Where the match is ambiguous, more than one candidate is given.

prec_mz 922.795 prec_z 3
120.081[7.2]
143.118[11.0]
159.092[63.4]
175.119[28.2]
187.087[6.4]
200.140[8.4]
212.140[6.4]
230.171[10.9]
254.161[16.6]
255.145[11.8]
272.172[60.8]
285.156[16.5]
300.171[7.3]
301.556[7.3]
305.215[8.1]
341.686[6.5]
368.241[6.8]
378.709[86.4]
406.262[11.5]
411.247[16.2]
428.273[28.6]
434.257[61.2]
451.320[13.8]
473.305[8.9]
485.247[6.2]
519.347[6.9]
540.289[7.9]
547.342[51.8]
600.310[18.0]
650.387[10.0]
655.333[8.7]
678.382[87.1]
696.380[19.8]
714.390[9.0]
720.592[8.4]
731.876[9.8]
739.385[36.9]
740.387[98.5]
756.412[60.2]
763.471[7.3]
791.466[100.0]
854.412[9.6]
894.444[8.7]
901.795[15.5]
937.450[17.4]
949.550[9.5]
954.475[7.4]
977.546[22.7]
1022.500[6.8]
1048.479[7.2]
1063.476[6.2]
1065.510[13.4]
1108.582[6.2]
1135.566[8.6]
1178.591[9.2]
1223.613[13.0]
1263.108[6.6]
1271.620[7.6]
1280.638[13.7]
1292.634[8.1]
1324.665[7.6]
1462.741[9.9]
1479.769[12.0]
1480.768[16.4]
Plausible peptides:
#1 [TMTpro]-ELMLWMDGINLQM[Oxidation]DAQERPR	confident
Molecular formula: C112[13C]7H193N31[15N]2O36S3; Explained intensity: 69%; Backbone bonds with an ion: 12 of 19; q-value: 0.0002; Source protein: Spectrin beta chain, non-erythrocytic 2 (Sptbn2, Q9QWN8); Position in protein: 1918-1937; Precursor neutral mass: 2765.363 Da
Fragment assignments:
y1	175.119
y2	272.172
y3	428.273
y6	756.412
y6(2+)	378.709
b1	434.257
b2	547.342
b3	678.382
b4	791.466
b5	977.546
b6	1108.582
b7	1223.613
b8	1280.638
y2-18	254.161
y2-17	255.145
y3-17	411.247
y4-17	540.289
y6-17	739.385
y7-17	854.412
y8-64	954.475
y13-64	1479.769
a1	406.262
a2	519.347
a3	650.387
a4	763.471
a5	949.550
internal GIN	285.156
internal LW	300.171
internal AQER	485.247
W immonium	159.092
tag ion	305.215
y13-64 13C	1480.768

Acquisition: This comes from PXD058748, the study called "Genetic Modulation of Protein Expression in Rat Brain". The analysed material came from Rattus norvegicus. Experimental condition: material: whole brain. Digestion protease: trypsin. Instrument: Orbitrap Fusion, HCD.